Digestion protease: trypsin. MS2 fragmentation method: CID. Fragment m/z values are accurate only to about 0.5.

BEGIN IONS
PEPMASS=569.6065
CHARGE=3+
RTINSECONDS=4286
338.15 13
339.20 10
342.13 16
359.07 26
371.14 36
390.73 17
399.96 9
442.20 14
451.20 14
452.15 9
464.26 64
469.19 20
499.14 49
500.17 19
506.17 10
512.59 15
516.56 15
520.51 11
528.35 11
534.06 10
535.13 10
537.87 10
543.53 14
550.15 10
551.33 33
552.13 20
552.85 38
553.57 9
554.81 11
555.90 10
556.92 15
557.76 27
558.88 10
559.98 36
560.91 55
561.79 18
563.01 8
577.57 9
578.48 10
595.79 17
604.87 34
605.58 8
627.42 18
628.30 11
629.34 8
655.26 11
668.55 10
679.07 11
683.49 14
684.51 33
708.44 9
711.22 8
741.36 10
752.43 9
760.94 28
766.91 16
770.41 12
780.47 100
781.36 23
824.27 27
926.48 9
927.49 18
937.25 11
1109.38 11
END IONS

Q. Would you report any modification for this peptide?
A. No, none.

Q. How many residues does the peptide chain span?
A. 15 residues long.

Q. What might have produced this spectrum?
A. DAYDDMLLDGVQPVR
Reliability: 0.99

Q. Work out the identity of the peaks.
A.
y(4)	499.14
y(3)	371.14
b(11) 2+	604.87
y(13) 2+	760.94
b(7)	824.27
b(8) 2+	469.19
y(4) iso1	500.17
b(14) 2+	766.91
y(8) 2+	442.20
y(7)	770.41
b(10)	1109.38
y(6)	655.26
b(8)	937.25
b(6)	711.22

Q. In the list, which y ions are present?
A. y3, y4, y6, y7, y8 and y13.

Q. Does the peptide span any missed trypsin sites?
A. Zero missed sites.